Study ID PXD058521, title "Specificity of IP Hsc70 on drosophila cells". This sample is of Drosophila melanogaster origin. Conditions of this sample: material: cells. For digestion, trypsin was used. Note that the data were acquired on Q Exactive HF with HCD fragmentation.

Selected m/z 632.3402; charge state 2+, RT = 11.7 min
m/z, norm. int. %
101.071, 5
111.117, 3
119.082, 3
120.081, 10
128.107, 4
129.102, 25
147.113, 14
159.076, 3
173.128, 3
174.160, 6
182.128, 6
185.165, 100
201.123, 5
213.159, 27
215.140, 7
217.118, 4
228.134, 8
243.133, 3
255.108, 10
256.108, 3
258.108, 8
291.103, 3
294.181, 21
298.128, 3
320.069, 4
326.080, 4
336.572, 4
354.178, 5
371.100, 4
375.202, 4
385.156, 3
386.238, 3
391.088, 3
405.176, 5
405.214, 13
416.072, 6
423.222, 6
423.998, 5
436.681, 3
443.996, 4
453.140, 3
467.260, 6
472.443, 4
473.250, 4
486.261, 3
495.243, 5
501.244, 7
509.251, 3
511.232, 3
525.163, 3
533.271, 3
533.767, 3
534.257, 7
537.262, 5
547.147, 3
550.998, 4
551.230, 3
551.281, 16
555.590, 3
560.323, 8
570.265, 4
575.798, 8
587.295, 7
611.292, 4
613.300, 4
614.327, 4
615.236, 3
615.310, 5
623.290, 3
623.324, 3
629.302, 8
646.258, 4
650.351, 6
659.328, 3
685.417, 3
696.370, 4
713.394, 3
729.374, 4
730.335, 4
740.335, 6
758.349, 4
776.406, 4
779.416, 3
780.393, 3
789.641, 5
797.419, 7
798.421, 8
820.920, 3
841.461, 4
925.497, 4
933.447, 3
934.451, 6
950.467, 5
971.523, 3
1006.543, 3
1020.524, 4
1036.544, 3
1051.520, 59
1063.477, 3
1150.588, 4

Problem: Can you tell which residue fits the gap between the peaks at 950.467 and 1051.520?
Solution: The spacing comes out at 101.053. That corresponds to threonine (T), residue mass 101.048.

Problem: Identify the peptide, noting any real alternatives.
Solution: LVTH(ox)FVQEFK - fairly confident, 90%

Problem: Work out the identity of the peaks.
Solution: Imm-Q = 101.07; Imm-F = 120.08; y1-H2O = 129.10; y1 = 147.11; int(VT-CO) = 173.13; a2 = 185.17; int(VT) = 201.12; b2 = 213.16; int(VQ) = 228.13; int(TH(ox)) = 255.11; int(QE) = 258.11; y2 = 294.18; int(VTH(ox)) = 354.18; int(FVQ) = 375.20; int(QEF) = 405.18; y3-H2O = 405.21; y3 = 423.22; b4 = 467.26; int(VTH(ox)F) = 501.24; y4-H2O = 533.27; y4-NH3 = 534.26; y4 = 551.28; y9(2+) = 575.80; b5 = 614.33; y5 = 650.35; b6 = 713.39; y6-NH3 = 780.39; y6 = 797.42; b7 = 841.46; y7-NH3 = 933.45; y7 = 950.47; y8 = 1051.52; y9 = 1150.59

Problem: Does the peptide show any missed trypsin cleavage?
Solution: No site was missed.

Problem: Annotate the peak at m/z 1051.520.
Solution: The ion y8 accounts for m/z 1051.520: the last 8 residues (THFVQEFK), charge 1+.